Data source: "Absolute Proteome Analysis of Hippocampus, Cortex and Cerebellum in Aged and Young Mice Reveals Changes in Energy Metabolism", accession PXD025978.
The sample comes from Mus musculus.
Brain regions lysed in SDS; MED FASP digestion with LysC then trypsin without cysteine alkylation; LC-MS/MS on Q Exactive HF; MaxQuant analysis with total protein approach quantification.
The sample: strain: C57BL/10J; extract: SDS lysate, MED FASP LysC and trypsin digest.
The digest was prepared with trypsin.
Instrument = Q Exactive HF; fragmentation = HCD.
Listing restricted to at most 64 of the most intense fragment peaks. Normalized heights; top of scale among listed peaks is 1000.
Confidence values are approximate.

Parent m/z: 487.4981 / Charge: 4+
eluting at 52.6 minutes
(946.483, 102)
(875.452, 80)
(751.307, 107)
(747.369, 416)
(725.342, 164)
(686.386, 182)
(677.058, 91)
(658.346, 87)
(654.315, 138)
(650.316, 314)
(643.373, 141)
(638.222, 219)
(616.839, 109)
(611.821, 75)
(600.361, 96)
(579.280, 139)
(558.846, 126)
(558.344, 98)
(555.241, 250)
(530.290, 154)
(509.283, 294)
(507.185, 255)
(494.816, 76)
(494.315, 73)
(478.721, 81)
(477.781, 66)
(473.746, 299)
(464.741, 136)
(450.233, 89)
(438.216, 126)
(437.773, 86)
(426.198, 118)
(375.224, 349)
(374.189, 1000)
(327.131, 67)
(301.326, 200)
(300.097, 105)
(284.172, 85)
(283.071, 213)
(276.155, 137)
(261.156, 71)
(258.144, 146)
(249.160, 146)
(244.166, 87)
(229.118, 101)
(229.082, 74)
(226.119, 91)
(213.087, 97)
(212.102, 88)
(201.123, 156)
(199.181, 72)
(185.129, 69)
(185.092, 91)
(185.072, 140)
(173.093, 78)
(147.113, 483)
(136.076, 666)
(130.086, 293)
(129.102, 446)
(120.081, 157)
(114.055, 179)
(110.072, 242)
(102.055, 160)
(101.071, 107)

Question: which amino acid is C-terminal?
K = lysine.

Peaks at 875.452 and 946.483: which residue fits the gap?
It works out to 71.031, which fits alanine (A) (residue mass 71.037).

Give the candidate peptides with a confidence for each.
1. DPNVEVAYIATQHPQHK (99%)

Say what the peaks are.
{"101.07": "immonium Q", "102.06": "immonium E", "110.07": "immonium H", "129.10": "y1-H2O", "130.09": "y1-NH3", "136.08": "immonium Y", "147.11": "y1", "185.09": "a2", "213.09": "b2", "284.17": "y2", "327.13": "b3", "426.20": "b4", "464.74": "y8-H2O++", "473.75": "y8++", "509.28": "y4", "530.29": "y9++", "555.24": "b5", "611.82": "y10++", "654.32": "b6", "725.34": "b7", "875.45": "y7", "946.48": "y8"}

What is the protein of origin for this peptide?
Trans-1,2-dihydrobenzene-1,2-diol dehydrogenase (Dhdh, Q9DBB8), residues 64 to 80.

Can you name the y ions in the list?
y1, y2, y4, y7, y8, y9 and y10.